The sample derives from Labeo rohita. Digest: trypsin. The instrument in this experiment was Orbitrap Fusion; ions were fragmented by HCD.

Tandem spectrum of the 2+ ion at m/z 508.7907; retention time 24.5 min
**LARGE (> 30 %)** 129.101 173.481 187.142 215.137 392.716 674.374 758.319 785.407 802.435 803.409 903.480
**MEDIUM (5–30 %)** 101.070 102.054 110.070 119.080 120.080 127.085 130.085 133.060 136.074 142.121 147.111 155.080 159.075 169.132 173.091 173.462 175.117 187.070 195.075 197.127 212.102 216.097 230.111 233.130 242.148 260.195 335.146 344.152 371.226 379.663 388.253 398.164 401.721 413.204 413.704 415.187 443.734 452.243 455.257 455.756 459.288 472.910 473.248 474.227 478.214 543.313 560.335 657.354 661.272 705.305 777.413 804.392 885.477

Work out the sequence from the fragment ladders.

Given a precursor m/z of 508.7907 and a charge of 2+, the neutral mass equals 1015.567 Da.

Beginning at water plus a proton (19.018), read the y ions from the C-terminus:
y1 147.111: +128.093 = K
y2 260.195: +113.084 = L/I
y3 388.253: +128.058 = Q
y4 459.288: +71.035 = A
y5 560.335: +101.047 = T
y6 674.374: +114.039 = N
y7 802.435: +128.061 = Q
y8 903.480: +101.045 = T
Intact peptide (MH+) less the final y ion: 113.09 = L/I

The spectrum is assigned to ITQNTAQIK, calculated mass 1015.566 Da. The masses do not tell L from I, so that choice is not read from the ladders.

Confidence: confident, 99%
What each peak is:
101.07  imm. Q
129.10  y1-H2O
130.09  y1-NH3
147.11  y1
155.08  int(TA-H2O)
173.09  int(TA)
187.14  a2
197.13  b2-H2O
212.10  int(TQ-H2O)
215.14  b2
216.10  int(NT)
230.11  int(TQ)
242.15  int(QI)
260.20  y2
344.15  int(TQN)
371.23  y3-NH3
388.25  y3
392.72  y7-H2O^2
401.72  y7^2
415.19  int(QNTA)
443.73  y8-NH3^2
452.24  y8^2
459.29  y4
543.31  y5-NH3
560.34  y5
657.35  y6-NH3
674.37  y6
785.41  y7-NH3
802.44  y7
885.48  y8-H2O
903.48  y8